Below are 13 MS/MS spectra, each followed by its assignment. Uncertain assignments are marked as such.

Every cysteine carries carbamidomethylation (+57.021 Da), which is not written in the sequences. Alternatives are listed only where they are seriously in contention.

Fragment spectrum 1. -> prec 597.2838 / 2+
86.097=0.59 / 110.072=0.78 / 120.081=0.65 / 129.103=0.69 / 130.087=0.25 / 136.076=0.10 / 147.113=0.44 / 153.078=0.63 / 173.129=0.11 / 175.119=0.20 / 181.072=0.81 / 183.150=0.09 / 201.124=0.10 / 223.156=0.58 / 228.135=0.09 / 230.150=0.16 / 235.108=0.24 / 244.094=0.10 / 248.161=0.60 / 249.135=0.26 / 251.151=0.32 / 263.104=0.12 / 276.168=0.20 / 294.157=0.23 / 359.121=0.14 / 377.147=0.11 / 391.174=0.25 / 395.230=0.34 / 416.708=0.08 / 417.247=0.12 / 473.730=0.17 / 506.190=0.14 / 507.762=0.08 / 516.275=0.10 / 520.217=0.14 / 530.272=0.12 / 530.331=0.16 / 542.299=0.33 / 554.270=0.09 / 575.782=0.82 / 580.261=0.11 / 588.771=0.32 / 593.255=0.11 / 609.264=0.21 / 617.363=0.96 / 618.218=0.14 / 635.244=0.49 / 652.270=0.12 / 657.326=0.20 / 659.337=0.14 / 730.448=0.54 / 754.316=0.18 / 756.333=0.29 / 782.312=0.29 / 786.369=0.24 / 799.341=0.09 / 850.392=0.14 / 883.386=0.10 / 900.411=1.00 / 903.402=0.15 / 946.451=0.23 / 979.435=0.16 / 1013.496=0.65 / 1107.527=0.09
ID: (ac)-HINEDFFTK isolated at M+1 - very likely
Intensity explained: 39%
Cleavages seen: 8 of 8
Peak identities: imm. L/I (86.097), imm. H (110.072), imm. F (120.081), y1-18 (129.103), y1-17 (130.087), y1 (147.113), y2-18 (230.150), y2 (248.161), internal-NED (359.121), y3 (395.230), internal-NEDF (506.190), y4 (542.299), y5 (657.326), y6 (786.369), y7-17 (883.386), y7 (900.411), y8 (1013.496)

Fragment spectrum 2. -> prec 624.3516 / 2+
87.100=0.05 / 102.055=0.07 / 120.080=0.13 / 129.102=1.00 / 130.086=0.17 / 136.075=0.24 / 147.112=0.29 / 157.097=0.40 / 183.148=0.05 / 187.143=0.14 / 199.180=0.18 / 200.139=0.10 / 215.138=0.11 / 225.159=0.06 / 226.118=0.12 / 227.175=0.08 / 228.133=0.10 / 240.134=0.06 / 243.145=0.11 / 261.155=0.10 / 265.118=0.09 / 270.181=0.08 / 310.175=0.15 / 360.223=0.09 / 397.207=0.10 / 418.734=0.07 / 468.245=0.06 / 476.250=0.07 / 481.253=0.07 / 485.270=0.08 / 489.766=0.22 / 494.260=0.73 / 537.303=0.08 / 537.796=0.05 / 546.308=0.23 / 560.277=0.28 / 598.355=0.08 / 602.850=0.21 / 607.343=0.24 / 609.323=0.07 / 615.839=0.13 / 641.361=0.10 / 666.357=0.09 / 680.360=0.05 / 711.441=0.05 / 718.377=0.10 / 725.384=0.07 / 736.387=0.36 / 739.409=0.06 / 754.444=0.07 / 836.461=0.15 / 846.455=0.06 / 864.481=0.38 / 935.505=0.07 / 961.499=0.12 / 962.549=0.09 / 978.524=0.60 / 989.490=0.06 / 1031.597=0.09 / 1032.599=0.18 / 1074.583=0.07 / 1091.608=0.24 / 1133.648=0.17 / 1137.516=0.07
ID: (ac)-IINKELPSYK isolated at M+1 - very likely
Intensity explained: 60%
Cleavages seen: 9 of 9
Peak identities: imm. E (102.055), y1-18 (129.102), y1-17 (130.086), imm. Y (136.075), y1 (147.112), internal-IN-28 (200.139), internal-IN (228.133), internal-NK (243.145), y2 (310.175), y3 (397.207), y4-18 (476.250), y8-17^2 (481.253), internal-INKE (485.270), y8^2 (489.766), y4 (494.260), y9-18^2 (537.303), y9-17^2 (537.796), y9^2 (546.308), y5 (607.343), y6-18 (718.377), y6 (736.387), y7 (864.481), y8-17 (961.499), y8 (978.524), y9-17 (1074.583), y9 (1091.608)

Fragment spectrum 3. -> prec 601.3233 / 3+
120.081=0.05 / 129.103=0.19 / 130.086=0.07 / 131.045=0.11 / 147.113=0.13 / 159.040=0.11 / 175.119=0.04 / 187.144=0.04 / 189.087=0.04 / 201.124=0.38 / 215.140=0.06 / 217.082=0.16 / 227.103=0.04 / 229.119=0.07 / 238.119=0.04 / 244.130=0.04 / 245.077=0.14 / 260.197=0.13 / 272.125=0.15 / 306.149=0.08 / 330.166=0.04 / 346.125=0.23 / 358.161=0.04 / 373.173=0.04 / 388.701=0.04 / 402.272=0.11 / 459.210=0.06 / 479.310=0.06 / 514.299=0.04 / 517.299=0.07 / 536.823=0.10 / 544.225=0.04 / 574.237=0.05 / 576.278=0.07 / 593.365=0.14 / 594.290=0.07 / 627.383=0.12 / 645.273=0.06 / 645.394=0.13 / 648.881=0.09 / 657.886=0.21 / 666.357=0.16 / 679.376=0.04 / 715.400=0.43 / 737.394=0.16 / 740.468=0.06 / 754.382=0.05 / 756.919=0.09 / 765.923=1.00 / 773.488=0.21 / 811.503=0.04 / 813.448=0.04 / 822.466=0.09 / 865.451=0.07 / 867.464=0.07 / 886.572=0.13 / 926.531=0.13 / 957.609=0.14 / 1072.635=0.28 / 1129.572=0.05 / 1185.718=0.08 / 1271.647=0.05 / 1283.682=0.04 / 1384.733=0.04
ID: (ac)-DITDEIDAIKKDAALK isolated at M+1 - near certain
Intensity explained: 73%
Cleavages seen: 14 of 15
Peak identities: y1-18 (129.103), y1-17 (130.086), y1 (147.113), internal-IT-28 (187.144), internal-TD-28 (189.087), internal-ID-28 (201.124), internal-IT (215.140), internal-TD (217.082), internal-ID (229.119), internal-KD (244.130), internal-DE (245.077), y2 (260.197), internal-ITD (330.166), internal-TDE (346.125), internal-DEI (358.161), y4 (402.272), internal-ITDE (459.210), y9^2 (479.310), y5 (517.299), y10^2 (536.823), y11^2 (593.365), y6-18 (627.383), y6 (645.394), y12-18^2 (648.881), y12^2 (657.886), y13^2 (715.400), y14-18^2 (756.919), y14^2 (765.923), y7 (773.488), y15^2 (822.466), y8 (886.572), y9 (957.609), y10 (1072.635), y11 (1185.718)

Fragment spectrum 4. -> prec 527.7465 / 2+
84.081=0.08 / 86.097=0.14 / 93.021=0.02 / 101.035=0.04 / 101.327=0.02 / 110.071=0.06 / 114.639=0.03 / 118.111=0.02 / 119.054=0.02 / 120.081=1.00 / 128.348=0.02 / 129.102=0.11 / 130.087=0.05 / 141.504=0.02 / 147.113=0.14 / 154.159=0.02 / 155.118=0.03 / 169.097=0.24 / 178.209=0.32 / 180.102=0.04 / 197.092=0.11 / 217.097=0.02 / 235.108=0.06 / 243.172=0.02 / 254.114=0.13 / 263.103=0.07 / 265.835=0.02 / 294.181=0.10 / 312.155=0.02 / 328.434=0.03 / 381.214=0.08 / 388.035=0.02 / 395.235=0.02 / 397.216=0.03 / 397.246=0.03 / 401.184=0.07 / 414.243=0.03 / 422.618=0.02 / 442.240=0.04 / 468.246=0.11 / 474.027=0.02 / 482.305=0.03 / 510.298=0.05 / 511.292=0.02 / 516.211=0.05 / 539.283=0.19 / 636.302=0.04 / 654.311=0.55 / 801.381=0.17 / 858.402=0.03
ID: unknown

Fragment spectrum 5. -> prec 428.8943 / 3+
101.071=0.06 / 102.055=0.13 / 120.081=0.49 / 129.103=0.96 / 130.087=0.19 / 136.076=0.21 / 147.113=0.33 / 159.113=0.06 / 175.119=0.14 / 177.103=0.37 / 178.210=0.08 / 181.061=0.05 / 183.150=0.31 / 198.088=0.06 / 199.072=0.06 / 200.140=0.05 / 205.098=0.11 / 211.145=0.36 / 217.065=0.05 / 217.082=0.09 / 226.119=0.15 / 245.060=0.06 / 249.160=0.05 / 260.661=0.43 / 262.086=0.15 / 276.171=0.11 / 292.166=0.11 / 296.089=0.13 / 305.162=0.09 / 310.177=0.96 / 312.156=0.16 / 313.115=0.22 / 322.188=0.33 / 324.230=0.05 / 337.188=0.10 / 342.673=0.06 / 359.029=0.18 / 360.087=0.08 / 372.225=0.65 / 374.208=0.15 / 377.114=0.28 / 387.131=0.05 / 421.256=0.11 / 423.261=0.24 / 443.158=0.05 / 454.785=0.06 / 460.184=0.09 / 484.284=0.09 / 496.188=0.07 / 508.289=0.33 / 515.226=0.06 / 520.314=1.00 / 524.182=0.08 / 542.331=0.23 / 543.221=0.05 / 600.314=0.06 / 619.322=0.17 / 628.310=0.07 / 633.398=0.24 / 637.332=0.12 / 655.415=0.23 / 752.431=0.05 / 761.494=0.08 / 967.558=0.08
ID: M(ox)NDFKLPIYK - near certain
Precursor mass error: +2.1 ppm
Intensity explained: 54%
Cleavages seen: 8 of 9
Peak identities: imm. F (120.081), y1-18 (129.103), y1-17 (130.087), imm. Y (136.076), y1 (147.113), b2-64 (198.088), b2-17 (245.060), y4^2 (260.661), b2 (262.086), y2-18 (292.166), y2 (310.177), b3-64 (313.115), internal-LPI (324.230), b3-17 (360.087), internal-PIY (374.208), b3 (377.114), y3 (423.261), y7^2 (454.785), b4-64 (460.184), a4 (496.188), y4 (520.314), b4 (524.182), y5 (633.398), y6 (761.494)

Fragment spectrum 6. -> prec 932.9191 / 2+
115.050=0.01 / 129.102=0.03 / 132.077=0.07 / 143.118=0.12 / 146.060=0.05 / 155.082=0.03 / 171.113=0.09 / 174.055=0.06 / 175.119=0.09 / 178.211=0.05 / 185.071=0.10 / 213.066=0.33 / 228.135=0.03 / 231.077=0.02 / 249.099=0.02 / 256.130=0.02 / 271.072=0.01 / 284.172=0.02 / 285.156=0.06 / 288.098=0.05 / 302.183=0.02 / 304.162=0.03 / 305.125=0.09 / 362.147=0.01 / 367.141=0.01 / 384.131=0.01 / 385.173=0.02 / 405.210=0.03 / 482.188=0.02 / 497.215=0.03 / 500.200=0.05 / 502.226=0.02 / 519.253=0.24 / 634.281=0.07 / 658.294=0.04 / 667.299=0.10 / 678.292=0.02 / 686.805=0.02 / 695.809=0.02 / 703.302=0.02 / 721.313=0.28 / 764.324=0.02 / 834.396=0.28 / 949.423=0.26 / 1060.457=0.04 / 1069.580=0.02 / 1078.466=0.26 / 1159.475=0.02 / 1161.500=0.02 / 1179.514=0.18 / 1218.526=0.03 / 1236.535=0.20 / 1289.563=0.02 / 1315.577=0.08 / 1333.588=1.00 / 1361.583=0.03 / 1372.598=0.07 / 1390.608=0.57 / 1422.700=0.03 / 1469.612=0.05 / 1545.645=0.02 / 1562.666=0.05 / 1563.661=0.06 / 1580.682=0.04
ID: no confident match

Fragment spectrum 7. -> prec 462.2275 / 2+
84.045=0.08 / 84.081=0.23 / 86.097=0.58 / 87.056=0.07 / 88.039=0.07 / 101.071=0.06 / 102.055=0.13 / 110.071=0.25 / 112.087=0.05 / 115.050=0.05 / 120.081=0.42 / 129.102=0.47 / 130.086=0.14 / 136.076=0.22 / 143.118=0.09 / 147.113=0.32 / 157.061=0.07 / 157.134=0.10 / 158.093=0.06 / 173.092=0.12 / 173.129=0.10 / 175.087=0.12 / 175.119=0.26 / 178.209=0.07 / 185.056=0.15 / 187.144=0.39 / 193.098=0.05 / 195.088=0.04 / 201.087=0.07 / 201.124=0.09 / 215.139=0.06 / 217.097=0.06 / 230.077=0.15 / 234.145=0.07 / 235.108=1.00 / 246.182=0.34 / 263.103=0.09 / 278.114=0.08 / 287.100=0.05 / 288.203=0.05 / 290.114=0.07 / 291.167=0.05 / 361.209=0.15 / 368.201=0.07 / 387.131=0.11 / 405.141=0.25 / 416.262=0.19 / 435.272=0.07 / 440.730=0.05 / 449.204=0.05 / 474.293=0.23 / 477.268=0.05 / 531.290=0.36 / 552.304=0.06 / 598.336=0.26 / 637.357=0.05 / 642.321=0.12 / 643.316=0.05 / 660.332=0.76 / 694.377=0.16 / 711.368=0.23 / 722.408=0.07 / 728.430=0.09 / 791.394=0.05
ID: NN(deam)GYIDVK - very likely; N(deam)NGYIDVK - long shot
Precursor mass error: +0.9 ppm
Intensity explained: 32%
Cleavages seen: 6 of 7
Peak identities, assuming the first: imm. K-17 (84.081), imm. L/I (86.097), a1 (87.056), imm. D (88.039), y1-18 (129.102), y1-17 (130.086), imm. Y (136.076), y1 (147.113), b2 (230.077), y2 (246.182), b3 (287.100), y3 (361.209), internal-N(deam)GYI (449.204), y4 (474.293), y5 (637.357), y6 (694.377), y7-18 (791.394)

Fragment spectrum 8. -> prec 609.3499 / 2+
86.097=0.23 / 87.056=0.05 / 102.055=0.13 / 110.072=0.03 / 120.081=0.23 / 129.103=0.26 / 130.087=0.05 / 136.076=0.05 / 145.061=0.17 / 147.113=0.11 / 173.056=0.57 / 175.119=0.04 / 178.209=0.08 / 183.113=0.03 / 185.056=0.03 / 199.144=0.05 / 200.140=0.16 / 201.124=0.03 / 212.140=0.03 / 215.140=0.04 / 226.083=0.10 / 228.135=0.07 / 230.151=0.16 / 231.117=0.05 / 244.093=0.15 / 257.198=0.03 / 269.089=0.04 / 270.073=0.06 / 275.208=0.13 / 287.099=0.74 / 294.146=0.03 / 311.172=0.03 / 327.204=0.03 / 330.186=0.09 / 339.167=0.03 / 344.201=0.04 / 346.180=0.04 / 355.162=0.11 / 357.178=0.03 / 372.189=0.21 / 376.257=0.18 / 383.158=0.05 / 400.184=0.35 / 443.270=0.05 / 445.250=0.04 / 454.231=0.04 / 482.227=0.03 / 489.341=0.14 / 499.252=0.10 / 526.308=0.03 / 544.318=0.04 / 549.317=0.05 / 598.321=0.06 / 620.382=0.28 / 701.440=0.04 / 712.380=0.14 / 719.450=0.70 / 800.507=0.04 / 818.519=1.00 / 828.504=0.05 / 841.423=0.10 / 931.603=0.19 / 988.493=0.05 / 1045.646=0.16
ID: (ac)-EN(deam)IVVMLTKK - very likely
Precursor mass error: +9.5 ppm
Intensity explained: 49%
Cleavages seen: 8 of 9
Peak identities: imm. L/I (86.097), imm. E (102.055), y1-18 (129.103), y1-17 (130.087), y1 (147.113), internal-VV (199.144), internal-TK-18 (212.140), internal-LT (215.140), internal-TK (230.151), internal-VM (231.117), y2-18 (257.198), y2 (275.208), internal-VVM (330.186), internal-VML (344.201), internal-MLT (346.180), y3 (376.257), internal-IVVM (443.270), internal-VMLT (445.250), y4 (489.341), y5 (620.382), y6-18 (701.440), y6 (719.450), y7-18 (800.507), y7 (818.519), y8 (931.603)

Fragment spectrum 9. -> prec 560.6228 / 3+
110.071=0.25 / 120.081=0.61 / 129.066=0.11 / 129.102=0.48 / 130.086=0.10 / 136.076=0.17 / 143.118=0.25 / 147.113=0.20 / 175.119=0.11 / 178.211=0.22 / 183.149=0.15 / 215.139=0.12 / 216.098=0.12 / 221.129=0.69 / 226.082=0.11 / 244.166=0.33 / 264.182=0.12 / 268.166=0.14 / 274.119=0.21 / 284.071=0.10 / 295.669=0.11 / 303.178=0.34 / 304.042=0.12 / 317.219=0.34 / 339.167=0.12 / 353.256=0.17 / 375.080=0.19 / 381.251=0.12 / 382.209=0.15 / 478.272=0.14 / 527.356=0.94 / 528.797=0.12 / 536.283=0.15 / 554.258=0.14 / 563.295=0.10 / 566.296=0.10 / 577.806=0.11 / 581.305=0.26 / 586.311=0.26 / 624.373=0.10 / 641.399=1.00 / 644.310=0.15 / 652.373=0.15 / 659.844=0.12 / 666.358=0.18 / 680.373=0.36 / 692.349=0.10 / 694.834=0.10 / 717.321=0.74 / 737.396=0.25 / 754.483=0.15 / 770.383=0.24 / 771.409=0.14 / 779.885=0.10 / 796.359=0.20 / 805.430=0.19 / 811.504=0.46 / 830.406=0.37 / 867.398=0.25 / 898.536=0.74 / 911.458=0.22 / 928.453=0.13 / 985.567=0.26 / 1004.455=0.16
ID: KYN(deam)FYISKEMLNK isolated at M+1 - very likely
Intensity explained: 20%
Cleavages seen: 4 of 12
Peak identities: imm. F (120.081), y1-18 (129.102), y1-17 (130.086), imm. Y (136.076), y1 (147.113), b4 (554.258), y9^2 (563.295), b10-18^2 (644.310), b5 (717.321), b6 (830.406)

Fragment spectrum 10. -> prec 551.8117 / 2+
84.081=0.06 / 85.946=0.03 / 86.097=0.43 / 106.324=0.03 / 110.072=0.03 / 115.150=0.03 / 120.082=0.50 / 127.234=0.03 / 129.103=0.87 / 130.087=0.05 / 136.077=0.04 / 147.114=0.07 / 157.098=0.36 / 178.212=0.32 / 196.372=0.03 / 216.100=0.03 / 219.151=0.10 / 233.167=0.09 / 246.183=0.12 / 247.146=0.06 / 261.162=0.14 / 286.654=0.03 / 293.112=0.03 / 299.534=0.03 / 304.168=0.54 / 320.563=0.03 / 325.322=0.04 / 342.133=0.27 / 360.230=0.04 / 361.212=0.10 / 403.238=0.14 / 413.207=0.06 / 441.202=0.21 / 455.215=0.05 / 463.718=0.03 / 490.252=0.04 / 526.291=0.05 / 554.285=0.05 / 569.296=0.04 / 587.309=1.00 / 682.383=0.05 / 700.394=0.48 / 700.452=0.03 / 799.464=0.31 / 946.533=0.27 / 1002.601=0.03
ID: (ac)-IFVLPEDVK isolated at M+1 - very likely
Intensity explained: 69%
Cleavages seen: 8 of 8
Peak identities: imm. K-17 (84.081), imm. L/I (86.097), imm. F (120.082), y1-18 (129.103), y1-17 (130.087), y1 (147.114), internal-FV-28 (219.151), y2 (246.183), internal-FV (247.146), internal-PED (342.133), internal-FVL (360.230), y3 (361.212), internal-PEDV (441.202), internal-LPED (455.215), y4 (490.252), y5-18 (569.296), y5 (587.309), y6-18 (682.383), y6 (700.394), y7 (799.464), y8 (946.533)

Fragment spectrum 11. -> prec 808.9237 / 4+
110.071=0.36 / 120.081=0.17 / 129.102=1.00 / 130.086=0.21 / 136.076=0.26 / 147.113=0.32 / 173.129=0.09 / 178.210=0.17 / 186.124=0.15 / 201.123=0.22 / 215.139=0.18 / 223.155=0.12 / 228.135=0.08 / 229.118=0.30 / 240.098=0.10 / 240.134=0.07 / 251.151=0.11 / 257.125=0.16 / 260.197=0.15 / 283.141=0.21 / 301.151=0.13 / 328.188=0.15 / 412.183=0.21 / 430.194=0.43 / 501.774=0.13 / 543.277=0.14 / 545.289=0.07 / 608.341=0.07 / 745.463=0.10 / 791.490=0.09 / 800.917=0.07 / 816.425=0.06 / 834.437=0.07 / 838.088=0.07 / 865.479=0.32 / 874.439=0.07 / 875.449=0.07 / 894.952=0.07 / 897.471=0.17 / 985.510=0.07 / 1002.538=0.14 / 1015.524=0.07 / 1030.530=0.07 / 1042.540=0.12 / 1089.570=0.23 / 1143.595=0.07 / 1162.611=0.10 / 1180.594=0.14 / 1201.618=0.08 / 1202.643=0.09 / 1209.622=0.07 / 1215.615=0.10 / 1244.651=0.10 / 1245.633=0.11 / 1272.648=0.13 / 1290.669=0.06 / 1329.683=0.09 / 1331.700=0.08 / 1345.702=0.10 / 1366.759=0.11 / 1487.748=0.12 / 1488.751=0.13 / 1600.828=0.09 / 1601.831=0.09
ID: DGKEIGTINLDDRVFNIEISHGSIYNAIK isolated at M+1 - very likely
Intensity explained: 63%
Cleavages seen: 12 of 28
Peak identities: imm. H (110.071), imm. F (120.081), y1-18 (129.102), y1-17 (130.086), imm. Y (136.076), y1 (147.113), internal-IS-28 (173.129), internal-GK (186.124), internal-IS (201.123), internal-TI (215.139), internal-IN (228.135), internal-LD (229.118), y2 (260.197), b3-18 (283.141), b3 (301.151), b4-18 (412.183), b4 (430.194), y9^2 (501.774), b5 (543.277), y10^2 (545.289), y5 (608.341), y8 (865.479), b24^3 (875.449), y9-17 (985.510), y9 (1002.538), b18^2 (1015.524), y10 (1089.570), y20-18^2 (1143.595), y21^2 (1209.622), y12 (1331.700)

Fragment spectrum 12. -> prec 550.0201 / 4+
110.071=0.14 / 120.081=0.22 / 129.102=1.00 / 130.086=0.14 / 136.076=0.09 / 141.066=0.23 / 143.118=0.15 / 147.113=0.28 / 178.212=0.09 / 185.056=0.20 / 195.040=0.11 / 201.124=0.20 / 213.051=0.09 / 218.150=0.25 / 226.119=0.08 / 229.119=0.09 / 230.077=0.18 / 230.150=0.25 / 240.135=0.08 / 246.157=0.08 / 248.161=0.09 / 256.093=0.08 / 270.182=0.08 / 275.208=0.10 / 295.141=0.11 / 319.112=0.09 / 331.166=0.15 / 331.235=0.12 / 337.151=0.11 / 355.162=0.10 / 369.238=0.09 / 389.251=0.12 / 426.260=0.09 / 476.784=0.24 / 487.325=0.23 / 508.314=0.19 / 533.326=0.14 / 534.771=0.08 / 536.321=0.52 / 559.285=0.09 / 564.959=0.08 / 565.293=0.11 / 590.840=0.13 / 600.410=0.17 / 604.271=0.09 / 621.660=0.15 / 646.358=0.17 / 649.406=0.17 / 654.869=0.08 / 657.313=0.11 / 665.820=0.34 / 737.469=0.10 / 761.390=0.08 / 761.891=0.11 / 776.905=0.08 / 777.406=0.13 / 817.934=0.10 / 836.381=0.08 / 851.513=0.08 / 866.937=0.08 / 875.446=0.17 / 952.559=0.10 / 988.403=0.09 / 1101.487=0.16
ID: no reliable match

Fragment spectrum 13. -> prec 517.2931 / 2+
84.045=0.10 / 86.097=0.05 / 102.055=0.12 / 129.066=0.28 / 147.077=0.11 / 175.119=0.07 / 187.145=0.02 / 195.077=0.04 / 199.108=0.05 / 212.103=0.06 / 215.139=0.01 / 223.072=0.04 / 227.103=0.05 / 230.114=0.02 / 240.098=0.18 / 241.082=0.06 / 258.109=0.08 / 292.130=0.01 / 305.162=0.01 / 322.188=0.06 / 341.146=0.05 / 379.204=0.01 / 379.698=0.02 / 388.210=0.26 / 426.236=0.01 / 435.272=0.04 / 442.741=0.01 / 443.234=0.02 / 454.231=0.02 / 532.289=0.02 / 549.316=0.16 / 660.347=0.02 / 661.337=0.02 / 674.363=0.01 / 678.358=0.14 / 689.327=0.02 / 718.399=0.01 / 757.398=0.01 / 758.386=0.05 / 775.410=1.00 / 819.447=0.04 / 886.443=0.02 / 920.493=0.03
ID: unknown

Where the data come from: The biological source of the sample is Borreliella burgdorferi. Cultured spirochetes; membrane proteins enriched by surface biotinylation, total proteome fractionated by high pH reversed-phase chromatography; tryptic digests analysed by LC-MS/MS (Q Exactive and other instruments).